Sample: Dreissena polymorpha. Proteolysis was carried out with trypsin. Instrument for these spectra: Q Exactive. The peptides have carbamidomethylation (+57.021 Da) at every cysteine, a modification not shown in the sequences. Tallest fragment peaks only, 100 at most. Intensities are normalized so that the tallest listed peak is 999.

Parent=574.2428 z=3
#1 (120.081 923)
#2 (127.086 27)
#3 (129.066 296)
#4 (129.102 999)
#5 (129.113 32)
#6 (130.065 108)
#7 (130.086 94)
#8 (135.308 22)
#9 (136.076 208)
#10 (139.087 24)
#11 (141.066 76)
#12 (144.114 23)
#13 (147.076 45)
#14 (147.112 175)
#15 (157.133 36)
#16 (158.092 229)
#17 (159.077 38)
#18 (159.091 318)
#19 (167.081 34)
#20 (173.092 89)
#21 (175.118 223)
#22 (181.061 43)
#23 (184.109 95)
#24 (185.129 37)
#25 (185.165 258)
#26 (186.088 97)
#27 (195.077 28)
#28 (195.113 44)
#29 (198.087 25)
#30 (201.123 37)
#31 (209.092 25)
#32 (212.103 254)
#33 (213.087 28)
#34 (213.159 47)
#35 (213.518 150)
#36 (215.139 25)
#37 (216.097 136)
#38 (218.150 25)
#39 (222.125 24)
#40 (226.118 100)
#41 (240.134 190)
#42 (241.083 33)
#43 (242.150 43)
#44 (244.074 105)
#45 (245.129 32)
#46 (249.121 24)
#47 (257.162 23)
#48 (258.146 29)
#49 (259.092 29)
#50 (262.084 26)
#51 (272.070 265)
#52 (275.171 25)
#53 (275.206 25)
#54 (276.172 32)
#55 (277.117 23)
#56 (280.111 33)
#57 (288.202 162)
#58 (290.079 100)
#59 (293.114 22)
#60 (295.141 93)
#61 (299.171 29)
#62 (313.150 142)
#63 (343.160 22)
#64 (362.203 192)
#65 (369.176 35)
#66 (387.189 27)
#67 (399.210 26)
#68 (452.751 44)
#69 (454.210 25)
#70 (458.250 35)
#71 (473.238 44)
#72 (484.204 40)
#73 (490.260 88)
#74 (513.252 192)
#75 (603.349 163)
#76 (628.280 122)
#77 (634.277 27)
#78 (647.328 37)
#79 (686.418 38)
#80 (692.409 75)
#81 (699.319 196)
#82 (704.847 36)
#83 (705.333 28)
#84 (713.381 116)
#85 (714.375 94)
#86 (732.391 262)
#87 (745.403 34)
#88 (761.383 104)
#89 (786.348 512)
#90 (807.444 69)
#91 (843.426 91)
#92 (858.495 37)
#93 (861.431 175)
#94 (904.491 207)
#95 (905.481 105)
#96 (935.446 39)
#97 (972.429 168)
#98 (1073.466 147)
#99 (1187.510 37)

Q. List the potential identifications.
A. ECFPNTWSADNSHR (firm)

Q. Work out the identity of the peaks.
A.
120.081	Imm-F
129.113	Imm-R
158.092	y1-NH3
159.091	Imm-W
175.118	y1
262.084	a2
272.070	b2-H2O
290.079	b2
295.141	PNT-H2O internal
313.150	PNT internal
399.210	y3
513.252	y4
628.280	y5
634.277	y11-NH3(2+)
699.319	y6
786.348	y7
972.429	y8
1073.466	y9
1187.510	y10
Probable second peptide in the scan: LVKEENFEELQSGAK, 3+, precursor 574.30. Ions: y1 147.112, b2 213.159, y2 218.150, y3 275.171, y4 362.203, y5 490.260, y6 603.349, b6 713.381, y7 732.391, y8 861.431